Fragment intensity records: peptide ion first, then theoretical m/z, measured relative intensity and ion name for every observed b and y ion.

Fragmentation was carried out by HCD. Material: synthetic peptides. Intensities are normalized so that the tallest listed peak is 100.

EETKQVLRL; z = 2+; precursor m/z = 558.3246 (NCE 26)
132.102=2 y1|259.092=21 b2|
288.203=20 y2|360.140=7 b3|
378.758=15 y6²⁺|401.287=25 y3|
429.282=94 y7²⁺|488.235=4 b4|
492.777=58 b8²⁺|493.803=20 y8²⁺|
500.355=50 y4|616.294=9 b5|
628.414=100 y5|715.362=5 b6|
756.509=23 y6|857.557=30 y7

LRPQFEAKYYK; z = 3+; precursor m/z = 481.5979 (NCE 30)
147.113=52 y1|248.156=12 b4²⁺|
270.192=39 b2|301.171=11 y4²⁺|
310.176=22 y2|321.690=22 b5²⁺|
336.689=74 y5²⁺|386.211=27 b6²⁺|
401.211=9 y6²⁺|421.730=5 b7²⁺|
473.239=90 y3|474.745=17 y7²⁺|
485.777=5 b8²⁺|495.304=100 b4|
567.309=34 b9²⁺|587.301=37 y9²⁺|
601.334=29 y4|642.372=42 b5|
648.840=21 b10²⁺|665.351=12 y10²⁺|
672.372=69 y5|771.415=40 b6|
801.414=24 y6|842.452=15 b7|
948.483=11 y7|970.547=6 b8|
1133.610=3 b9

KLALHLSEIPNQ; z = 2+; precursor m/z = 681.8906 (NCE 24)
147.076=24 y1|242.186=2 b2|
261.119=7 y2|313.223=2 b3|
358.172=100 y3|426.307=3 b4|
446.766=1 b8²⁺|471.256=5 y4|
503.308=4 b9²⁺|551.835=5 b10²⁺|
563.366=4 b5|608.856=10 b11²⁺|
676.450=8 b6|687.331=2 y6|
763.482=1 b7|800.415=1 y7|
892.525=8 b8|937.474=2 y8|
1005.609=75 b9|1050.558=1 y9|
1102.662=2 b10|1121.595=1 y10|
1216.705=5 b11|1234.679=1 y11

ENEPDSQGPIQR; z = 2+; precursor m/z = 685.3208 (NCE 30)
175.119=9 y1|244.093=19 b2|
303.178=13 y2|373.135=10 b3|
416.262=1 y3|499.257=54 y9²⁺|
513.314=16 y4|563.778=2 y10²⁺|
570.336=55 y5|672.247=1 b6|
698.394=13 y6|785.426=27 y7|
800.306=2 b7|857.327=1 b8|
900.453=14 y8|997.506=100 y9|
1126.549=8 y10

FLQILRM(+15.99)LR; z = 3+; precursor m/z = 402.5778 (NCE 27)
175.119=3 y1|261.160=5 b2|
288.203=1 y2|296.173=1 y4²⁺|
352.715=3 y5²⁺|389.218=1 b3|
409.257=12 y6²⁺|435.238=1 y3|
473.287=100 y7²⁺|502.302=1 b4|
529.829=57 y8²⁺

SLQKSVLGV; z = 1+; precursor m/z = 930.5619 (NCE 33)
201.123=65 b2|329.182=81 b3|
457.277=35 b4|544.309=100 b5|
602.387=45 y6|643.377=71 b6|
756.461=34 b7

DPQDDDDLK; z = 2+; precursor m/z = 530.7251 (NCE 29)
147.113=100 y1|213.087=17 b2|
260.197=88 y2|473.212=70 y8²⁺|
490.251=13 y4|605.278=16 y5|
720.305=81 y6|848.363=18 y7

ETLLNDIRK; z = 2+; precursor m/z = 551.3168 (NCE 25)
147.113=8 y1|231.098=24 b2|
303.214=10 y2|323.188=3 y5²⁺|
344.182=32 b3|379.730=18 y6²⁺|
416.298=38 y3|436.272=73 y7²⁺|
457.266=9 b4|486.795=36 y8²⁺|
531.325=24 y4|571.309=2 b5|
645.368=100 y5|686.336=6 b6|
758.452=72 y6|871.536=34 y7|
955.521=7 b8|972.584=1 y8

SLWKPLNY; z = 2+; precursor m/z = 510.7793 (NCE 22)
182.081=20 y1|201.123=43 b2|
296.124=7 y2|387.203=5 b3|
410.721=16 y6²⁺|420.242=3 b7²⁺|
467.263=4 y7²⁺|506.261=15 y4|
515.298=1 b4|634.356=16 y5|
725.434=9 b6|820.435=100 y6|
839.477=20 b7|933.519=1 y7

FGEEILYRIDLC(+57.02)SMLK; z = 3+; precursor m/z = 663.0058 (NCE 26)
147.113=7 y1|205.097=23 b2|
260.197=4 y2|334.140=13 b3|
463.182=9 b4|568.302=10 y9²⁺|
576.266=4 b5|638.300=2 y5|
649.833=34 y10²⁺|706.375=56 y11²⁺|
751.384=4 y6|762.917=45 y12²⁺|
827.439=45 y13²⁺|866.411=3 y7|
891.960=49 y14²⁺|920.471=100 y15²⁺

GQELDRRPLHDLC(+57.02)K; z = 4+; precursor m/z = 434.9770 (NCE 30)
147.113=12 y1|186.087=9 b2|
268.131=2 y4²⁺|307.143=10 y2|
315.130=1 b3|336.660=1 y5²⁺|
398.889=33 y9³⁺|401.551=5 b10³⁺|
420.228=12 y3|428.214=4 b4|
428.225=4 b7²⁺|437.231=5 y10³⁺|
439.893=4 b11³⁺|474.926=11 y11³⁺|
517.940=100 y12³⁺|533.294=16 b9²⁺|
535.254=13 y4|560.626=12 y13³⁺|
597.830=3 y9²⁺|601.823=4 b10²⁺|
659.337=7 b11²⁺|715.879=4 b12²⁺